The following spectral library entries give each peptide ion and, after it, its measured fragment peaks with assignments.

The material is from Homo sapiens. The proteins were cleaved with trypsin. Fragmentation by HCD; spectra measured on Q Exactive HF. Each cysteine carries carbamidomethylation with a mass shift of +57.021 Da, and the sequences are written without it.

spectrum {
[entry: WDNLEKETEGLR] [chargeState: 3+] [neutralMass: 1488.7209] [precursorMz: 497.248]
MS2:
110.071=22
120.081=55
129.102=62
130.065=25
130.087=6
132.081=31
136.076=64
147.076=16
147.113=18
158.092=7 y1-NH3
159.092=100 immonium W
166.086=24
170.060=74
173.128=12
175.119=35 y1
183.149=31
185.092=7
186.088=12
187.087=6
199.180=20
202.107=7
211.143=25
215.138=14
230.077=35
240.134=16
244.129=35
246.130=15
265.117=15
285.088=12
293.112=6
303.553=13
325.673=24
331.161=6
342.239=18
345.224=32 y3
374.198=14
399.130=16 b3-NH3
416.732=16 y7^2
456.755=34
462.263=6
474.268=24 y4
491.257=6
537.254=29
575.316=47 y5
577.296=12
594.811=7 y10^2
595.315=7 y10^2+i
622.342=29
629.290=6
650.338=51
652.326=33 y11^2
654.318=13
686.348=15 y6-H2O
704.358=46 y6
705.351=11
712.321=12
714.353=7
730.332=7
767.401=13
801.410=7
815.408=7
832.456=34 y7
928.492=7
961.494=19 y8
}
Reliability: 99%